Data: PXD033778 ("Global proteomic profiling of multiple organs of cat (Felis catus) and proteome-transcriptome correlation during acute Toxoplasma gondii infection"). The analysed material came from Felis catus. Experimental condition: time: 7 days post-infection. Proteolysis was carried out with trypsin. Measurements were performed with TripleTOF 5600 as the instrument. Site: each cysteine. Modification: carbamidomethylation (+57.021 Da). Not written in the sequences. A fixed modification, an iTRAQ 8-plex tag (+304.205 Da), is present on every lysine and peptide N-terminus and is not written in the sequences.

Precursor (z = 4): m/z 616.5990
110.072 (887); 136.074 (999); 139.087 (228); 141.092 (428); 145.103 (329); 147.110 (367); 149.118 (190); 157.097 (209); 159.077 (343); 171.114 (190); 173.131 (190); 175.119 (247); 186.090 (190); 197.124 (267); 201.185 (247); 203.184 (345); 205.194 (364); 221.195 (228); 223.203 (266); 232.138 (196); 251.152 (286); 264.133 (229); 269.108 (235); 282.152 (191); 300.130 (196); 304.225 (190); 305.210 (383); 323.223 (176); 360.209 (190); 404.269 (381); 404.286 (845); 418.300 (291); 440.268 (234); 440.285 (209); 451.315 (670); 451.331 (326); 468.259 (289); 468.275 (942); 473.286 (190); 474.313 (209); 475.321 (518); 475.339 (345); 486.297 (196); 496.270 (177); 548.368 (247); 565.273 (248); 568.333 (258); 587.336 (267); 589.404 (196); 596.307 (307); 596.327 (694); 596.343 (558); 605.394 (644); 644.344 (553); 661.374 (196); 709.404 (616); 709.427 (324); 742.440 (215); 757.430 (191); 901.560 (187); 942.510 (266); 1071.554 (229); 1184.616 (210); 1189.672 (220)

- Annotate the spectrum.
  imm H 110.072, y1 175.119, y2 232.138, cleaved tag 305.210, b1 404.286, y4 473.286, b2 475.321, y5 587.336, y6 644.344, y7 757.430, y9 942.510, y10 1071.554, y11 1184.616

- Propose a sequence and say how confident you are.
  VALQGQLQHLEGQLGNLQGR, probability 0.99

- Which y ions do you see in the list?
  y1, y2, y4, y5, y6, y7, y9, y10 and y11.

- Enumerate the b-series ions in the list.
  b1 and b2.

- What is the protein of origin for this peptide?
  HOOK N-terminal domain-containing protein (CCDC88B, A0ABI7ZCE6), residues 984 to 1003.